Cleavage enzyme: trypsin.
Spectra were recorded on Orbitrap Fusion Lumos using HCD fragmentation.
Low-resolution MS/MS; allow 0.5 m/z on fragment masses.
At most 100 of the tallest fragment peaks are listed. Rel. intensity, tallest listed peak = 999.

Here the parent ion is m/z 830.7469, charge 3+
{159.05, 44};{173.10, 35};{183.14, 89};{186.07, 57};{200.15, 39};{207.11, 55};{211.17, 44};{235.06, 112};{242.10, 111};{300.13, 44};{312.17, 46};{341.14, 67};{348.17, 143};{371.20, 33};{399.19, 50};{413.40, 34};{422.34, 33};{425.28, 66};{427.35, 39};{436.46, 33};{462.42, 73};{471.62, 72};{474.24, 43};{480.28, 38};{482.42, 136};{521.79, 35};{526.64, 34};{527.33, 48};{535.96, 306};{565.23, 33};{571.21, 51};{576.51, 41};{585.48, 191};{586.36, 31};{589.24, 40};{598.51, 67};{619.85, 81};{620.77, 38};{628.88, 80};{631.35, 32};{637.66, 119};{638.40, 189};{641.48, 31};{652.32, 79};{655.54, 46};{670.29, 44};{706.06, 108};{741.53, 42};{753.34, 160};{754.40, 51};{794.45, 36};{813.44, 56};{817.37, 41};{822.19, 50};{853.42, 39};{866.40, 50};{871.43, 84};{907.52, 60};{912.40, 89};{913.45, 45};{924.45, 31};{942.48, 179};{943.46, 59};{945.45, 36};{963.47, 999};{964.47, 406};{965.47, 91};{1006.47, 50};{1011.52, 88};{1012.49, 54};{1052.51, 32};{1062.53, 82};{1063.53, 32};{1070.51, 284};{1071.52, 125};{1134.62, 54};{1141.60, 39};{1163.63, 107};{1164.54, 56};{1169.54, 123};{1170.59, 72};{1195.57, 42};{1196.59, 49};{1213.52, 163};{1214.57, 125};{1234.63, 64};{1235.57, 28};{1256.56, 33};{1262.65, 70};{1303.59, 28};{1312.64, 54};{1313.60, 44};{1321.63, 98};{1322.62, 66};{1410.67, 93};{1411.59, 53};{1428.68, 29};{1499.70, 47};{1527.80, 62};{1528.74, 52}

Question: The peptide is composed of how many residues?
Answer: The peptide has 23 residues.

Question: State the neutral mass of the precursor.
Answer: With 1.00728 as the proton mass, (m/z − 1.00728) × 3 = 2489.219 Da.

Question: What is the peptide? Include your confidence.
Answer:
#1 ETSRPNWAQVSATVPITSCSVEK (prob. 0.99)

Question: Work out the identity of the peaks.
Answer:
* 159.05 = imm W
* 300.13 = b3-H2O
* 474.24 = b4
* 482.42 = y9++
* 535.96 = b9++
* 565.23 = y5
* 571.21 = b5
* 585.48 = b10++
* 619.85 = b11-H2O++
* 628.88 = b11++
* 652.32 = y6
* 706.06 = b13-H2O++
* 753.34 = y7
* 754.40 = y7 isotope
* 853.42 = b7-H2O
* 866.40 = y8
* 871.43 = b7
* 924.45 = b8-H2O
* 942.48 = b8
* 943.46 = b8 isotope
* 945.45 = y9-H2O
* 963.47 = y9
* 964.47 = y9 isotope
* 1052.51 = b9-H2O
* 1062.53 = y10
* 1063.53 = y10 isotope
* 1070.51 = b9
* 1071.52 = b9 isotope
* 1141.60 = a10
* 1163.63 = y11
* 1164.54 = y11 isotope
* 1169.54 = b10
* 1170.59 = b10 isotope
* 1234.63 = y12
* 1235.57 = y12 isotope
* 1256.56 = b11
* 1321.63 = y13
* 1322.62 = y13 isotope
* 1410.67 = b13-H2O
* 1411.59 = b13-H2O isotope
* 1428.68 = b13
* 1527.80 = b14
* 1528.74 = b14 isotope